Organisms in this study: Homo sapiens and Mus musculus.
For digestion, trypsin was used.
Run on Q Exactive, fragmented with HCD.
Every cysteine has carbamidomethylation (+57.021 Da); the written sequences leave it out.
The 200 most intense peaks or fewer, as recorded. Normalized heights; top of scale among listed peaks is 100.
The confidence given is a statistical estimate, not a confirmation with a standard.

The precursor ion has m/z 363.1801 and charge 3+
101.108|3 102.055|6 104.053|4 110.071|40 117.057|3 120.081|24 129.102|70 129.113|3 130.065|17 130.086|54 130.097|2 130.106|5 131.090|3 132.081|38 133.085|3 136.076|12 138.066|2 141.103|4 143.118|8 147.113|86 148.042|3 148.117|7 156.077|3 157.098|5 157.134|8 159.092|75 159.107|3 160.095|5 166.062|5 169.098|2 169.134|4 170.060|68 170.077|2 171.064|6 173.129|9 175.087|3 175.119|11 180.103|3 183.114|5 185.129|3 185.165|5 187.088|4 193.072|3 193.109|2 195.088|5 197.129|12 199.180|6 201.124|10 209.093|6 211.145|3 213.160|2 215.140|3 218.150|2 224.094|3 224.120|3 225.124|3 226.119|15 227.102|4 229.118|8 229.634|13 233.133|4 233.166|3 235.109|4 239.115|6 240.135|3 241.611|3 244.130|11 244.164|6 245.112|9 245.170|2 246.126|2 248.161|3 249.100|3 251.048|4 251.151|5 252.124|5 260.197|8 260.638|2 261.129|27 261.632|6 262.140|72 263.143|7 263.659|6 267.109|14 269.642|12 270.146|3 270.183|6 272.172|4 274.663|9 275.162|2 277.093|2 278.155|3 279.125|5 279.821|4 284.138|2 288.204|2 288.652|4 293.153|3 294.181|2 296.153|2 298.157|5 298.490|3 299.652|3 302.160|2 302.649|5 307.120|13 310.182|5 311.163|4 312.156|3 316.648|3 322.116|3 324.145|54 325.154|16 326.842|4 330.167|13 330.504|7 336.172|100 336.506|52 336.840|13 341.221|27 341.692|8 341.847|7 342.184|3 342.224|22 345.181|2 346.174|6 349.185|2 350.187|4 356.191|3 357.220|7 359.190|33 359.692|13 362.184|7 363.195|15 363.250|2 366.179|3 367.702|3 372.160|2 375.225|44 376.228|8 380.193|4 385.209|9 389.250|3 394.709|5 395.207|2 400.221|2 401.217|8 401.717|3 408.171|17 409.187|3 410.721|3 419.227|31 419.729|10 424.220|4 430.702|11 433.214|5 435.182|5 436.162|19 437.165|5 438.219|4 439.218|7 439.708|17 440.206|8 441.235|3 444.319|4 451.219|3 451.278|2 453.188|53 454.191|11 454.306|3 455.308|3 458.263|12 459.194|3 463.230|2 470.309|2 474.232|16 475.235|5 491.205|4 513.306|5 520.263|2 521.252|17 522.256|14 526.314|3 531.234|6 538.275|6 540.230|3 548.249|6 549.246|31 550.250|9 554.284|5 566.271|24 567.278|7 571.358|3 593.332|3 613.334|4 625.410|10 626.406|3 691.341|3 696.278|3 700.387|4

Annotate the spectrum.
* 147.113 = y1
* 262.140 = y2
* 375.225 = y3
* 324.145 = b2
* 453.188 = b3
* 566.271 = b4
* 129.102 = y1-H2O
* 130.086 = y1-NH3
* 244.130 = y2-H2O
* 245.112 = y2-NH3
* 458.263 = y4-CH4SO
* 700.387 = y6-CH4SO
* 435.182 = b3-H2O
* 296.153 = a2
* 538.275 = a4
* 341.847 = precursor-CH4SO(3+)
* 362.184 = HEL-H2O internal
* 380.193 = HEL internal
* 101.108 = immonium K
* 102.055 = immonium E
* 104.053 = immonium M
* 110.071 = immonium H
* 159.092 = immonium W
* 131.090 = y1-NH3 13C
* 148.117 = y1 13C
* 160.095 = immonium W 13C
* 263.143 = y2 13C
* 342.184 = precursor-CH4SO(3+) 13C
* 376.228 = y3 13C
* 454.191 = b3 13C
* 567.278 = b4 13C

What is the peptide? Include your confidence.
WHELM[Oxidation]LDK (0.99)

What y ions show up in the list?
y1, y2 and y3.